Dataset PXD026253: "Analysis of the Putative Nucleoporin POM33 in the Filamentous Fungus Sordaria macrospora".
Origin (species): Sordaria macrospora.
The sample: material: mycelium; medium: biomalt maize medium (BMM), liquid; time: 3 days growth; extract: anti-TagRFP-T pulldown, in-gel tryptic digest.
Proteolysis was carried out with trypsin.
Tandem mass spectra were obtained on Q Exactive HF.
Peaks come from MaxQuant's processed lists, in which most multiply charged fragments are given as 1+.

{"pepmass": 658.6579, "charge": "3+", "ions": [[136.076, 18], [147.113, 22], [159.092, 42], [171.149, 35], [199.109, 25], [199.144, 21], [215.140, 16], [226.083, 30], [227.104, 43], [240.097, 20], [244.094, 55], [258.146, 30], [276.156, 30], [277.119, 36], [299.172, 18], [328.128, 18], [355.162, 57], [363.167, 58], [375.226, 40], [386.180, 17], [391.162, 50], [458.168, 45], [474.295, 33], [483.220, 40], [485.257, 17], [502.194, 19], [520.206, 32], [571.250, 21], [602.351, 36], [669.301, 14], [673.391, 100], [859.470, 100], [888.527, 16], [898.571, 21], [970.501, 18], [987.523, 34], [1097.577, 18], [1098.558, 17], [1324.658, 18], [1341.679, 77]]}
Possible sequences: {"(fo)-TNFEIPEQQWAQVVEK": "medium, 80%", "T(fo)NFEIPEQQWAQVVEK": "very low, 10%", "none of these": "very low, 10%"}
These differ only in where the modification sits.
Protein: alcohol dehydrogenase (SMACR_02442, A0A8S8ZTK0)
Protein positions: 2-17
Fragment assignments (top candidate):
673.391: y6
859.470: y7
1341.679: y11
363.167: a3
355.162: int PEQ
244.094: b2
391.162: b3
227.104: int PE
159.092: imm(W)
375.226: y3
483.220: int PEQQ
602.351: y5
277.119: int FE
171.149: int VV-CO
987.523: y8
474.295: y4
520.206: b4
226.083: b2-H2O
276.156: y2
258.146: y2-H2O
199.109: int PE-CO
147.113: y1
199.144: int VV
502.194: b4-H2O
1097.577: y9-H2O
299.172: int AQV
970.501: y8-NH3
1324.658: y11-NH3
1098.558: y9-NH3
386.180: int QWA
485.257: y8-H2O++
669.301: int PEQQW